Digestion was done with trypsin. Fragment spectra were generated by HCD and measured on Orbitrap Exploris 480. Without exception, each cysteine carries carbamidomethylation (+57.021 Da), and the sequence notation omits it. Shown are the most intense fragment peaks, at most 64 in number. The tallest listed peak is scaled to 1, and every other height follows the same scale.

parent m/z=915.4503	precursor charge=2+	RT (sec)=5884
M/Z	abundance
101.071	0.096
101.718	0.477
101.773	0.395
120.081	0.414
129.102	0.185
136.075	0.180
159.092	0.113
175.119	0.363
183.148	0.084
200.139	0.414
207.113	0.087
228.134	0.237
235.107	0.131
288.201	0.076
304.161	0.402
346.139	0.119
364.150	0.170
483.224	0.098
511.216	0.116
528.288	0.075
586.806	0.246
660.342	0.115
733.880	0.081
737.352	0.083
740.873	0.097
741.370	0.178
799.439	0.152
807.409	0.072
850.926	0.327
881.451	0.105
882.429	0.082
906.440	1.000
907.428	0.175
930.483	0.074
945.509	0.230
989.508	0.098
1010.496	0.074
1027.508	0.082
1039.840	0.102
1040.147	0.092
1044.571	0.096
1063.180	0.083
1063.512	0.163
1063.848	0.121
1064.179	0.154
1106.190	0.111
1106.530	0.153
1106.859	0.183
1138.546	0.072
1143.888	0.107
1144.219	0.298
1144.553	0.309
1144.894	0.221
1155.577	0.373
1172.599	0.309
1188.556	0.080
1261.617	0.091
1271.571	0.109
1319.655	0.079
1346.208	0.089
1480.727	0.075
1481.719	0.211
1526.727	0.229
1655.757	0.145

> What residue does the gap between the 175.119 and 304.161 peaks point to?
Here the gap is 129.042, a match for glutamate (E) with its residue mass of 129.043.

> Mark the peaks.
  175.119 y1
  304.161 y2
  799.439 y6
  1172.599 y9
  586.806 y9 2+
  1319.655 y10
  660.342 y10 2+
  733.880 y11 2+
  807.409 y12 2+
  850.926 y13 2+
  364.150 b3
  511.216 b4
  1526.727 b12
  1655.757 b13
  1155.577 y9-NH3
  346.139 b3-H2O
  483.224 a4
  906.440 prec-H2O 2+
  207.113 internal SF-CO
  235.107 internal SF
  120.081 F immonium

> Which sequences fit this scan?
ESFFFPFELPREER (confidence 99%)